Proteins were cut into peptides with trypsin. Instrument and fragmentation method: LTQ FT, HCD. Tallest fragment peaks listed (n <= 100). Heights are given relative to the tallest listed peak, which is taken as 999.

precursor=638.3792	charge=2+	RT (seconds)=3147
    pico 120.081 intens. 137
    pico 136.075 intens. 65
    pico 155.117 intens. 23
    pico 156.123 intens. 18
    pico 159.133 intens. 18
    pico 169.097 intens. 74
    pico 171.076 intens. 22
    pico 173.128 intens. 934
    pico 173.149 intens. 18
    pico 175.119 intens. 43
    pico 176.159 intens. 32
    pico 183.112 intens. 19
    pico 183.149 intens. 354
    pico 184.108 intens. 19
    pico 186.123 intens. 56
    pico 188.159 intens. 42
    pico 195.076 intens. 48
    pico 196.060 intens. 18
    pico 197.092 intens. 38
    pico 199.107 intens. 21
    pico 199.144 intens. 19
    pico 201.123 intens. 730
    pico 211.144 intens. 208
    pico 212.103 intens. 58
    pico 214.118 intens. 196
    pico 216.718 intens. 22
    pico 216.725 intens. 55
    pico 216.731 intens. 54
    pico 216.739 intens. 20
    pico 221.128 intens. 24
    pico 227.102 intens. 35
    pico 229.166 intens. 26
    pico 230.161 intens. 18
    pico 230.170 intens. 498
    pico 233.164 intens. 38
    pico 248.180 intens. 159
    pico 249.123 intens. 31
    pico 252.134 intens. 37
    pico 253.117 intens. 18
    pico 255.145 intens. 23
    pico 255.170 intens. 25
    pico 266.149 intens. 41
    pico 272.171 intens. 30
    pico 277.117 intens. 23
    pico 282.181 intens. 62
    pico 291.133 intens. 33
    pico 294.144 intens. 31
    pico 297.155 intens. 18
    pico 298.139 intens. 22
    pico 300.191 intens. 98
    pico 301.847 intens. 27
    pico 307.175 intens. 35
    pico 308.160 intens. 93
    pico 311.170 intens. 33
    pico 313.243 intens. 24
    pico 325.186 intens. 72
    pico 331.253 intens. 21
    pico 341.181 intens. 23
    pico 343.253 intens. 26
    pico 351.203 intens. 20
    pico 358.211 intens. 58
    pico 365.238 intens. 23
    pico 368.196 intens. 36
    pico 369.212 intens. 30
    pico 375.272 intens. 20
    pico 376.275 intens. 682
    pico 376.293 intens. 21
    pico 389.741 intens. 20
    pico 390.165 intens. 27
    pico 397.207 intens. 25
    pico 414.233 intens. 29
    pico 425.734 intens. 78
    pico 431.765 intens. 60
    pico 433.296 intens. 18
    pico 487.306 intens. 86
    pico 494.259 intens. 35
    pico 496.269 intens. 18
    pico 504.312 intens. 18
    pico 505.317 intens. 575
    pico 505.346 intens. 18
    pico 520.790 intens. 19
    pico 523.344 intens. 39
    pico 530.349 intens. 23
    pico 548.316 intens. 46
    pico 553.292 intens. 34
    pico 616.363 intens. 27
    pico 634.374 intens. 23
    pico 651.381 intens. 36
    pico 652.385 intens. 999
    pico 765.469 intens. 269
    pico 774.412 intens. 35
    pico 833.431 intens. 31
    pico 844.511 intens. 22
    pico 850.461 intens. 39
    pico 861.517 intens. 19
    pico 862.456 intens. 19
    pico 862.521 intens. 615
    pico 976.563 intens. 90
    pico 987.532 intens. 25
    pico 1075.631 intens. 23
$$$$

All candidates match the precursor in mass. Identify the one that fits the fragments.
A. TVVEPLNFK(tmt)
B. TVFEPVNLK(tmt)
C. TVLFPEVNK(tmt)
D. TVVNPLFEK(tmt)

Select D (TVVNPLFEK(tmt)). b and y ions with a match: 6 for A, 3 for B, 3 for C and 11 for D.

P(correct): 99%
Fragment matches: [(120.08, "F immonium"), (173.13, "a2"), (183.11, "b2-H2O"), (183.15, "int. PL-CO"), (184.11, "int. NP-CO"), (186.12, "int. VN-CO"), (199.14, "int. VV"), (201.12, "b2"), (211.14, "int. PL"), (212.10, "int. NP"), (214.12, "int. VN"), (230.17, "whole tag"), (249.12, "int. FE-CO"), (277.12, "int. FE"), (282.18, "b3-H2O"), (300.19, "b3"), (311.17, "int. VNP"), (325.19, "int. NPL"), (358.21, "int. PLF"), (376.28, "y1"), (397.21, "b4-NH3"), (414.23, "b4"), (431.77, "y5²⁺"), (487.31, "y2-H2O"), (494.26, "b5-NH3"), (505.32, "y2"), (634.37, "y3-H2O"), (652.39, "y3"), (765.47, "y4"), (844.51, "y5-H2O"), (862.52, "y5"), (976.56, "y6"), (1075.63, "y7")]